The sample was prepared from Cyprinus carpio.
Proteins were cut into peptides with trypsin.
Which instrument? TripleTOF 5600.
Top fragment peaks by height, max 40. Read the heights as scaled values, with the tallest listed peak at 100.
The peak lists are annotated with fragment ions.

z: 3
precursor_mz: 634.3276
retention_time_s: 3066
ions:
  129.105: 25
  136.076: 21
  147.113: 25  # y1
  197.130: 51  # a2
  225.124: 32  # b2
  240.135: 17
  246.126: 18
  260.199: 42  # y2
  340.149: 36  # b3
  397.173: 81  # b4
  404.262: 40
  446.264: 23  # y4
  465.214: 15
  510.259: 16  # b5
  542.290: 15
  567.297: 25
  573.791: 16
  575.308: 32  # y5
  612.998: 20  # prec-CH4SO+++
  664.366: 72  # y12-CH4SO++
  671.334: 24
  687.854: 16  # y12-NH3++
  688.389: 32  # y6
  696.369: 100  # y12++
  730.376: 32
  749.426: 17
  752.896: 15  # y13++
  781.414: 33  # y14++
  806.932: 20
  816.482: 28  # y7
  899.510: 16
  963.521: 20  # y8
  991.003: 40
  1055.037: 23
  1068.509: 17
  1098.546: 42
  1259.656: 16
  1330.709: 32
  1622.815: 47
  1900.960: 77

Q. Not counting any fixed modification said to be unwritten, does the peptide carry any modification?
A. Yes: cyclisation to pyroglutamate on the N-terminus and oxidation on M10.

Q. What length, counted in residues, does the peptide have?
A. The peptide is 17 residues long.

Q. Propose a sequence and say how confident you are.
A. [Gln->pyro-Glu]-QLDGLGNEKM[Oxidation]KLEGELK (prob. 0.99)

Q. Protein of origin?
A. Keratin 8 (A0A8C2IJM2), residues 630 to 646; the same sequence is also encoded elsewhere (other genes: 32).